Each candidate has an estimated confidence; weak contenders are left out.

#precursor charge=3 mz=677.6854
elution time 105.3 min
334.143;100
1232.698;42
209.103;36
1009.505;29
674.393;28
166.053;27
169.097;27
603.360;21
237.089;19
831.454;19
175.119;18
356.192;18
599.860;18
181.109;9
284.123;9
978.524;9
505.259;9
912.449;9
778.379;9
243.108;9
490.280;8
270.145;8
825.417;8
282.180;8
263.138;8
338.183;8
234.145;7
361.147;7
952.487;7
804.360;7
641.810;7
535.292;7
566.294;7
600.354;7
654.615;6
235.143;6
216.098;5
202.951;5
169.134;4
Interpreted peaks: 175.119 is y1, 825.417 is y6, 912.449 is y7, 1009.505 is y8, 505.259 is y8^2+, 209.103 is b2, 490.280 is b5, 603.360 is b6, 674.393 is b7, 181.109 is a2, 282.180 is int(PAI)
Peptide: HAPAILAFSNPSTNSYK(cam)R
Confidence: 0.35
Precursor neutral mass: 2030.034 Da

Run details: Field populations of the nitrogen-fixing cyanobacterium Trichodesmium were sampled over a diel cycle in the subtropical Atlantic to follow day-night oscillations of the proteome. Colonies were collected in biological triplicate at several time points, and the study asks how photosynthesis and nitrogen fixation can occur together during the day. Experimental condition: organism: Trichodesmium; material: colonies of mixed morphology; setting: open ocean surface, subtropical Atlantic; extract: SDS protein extract, tryptic digest. Proteolytic enzyme: trypsin. Tandem mass spectra were obtained on Q Exactive HF.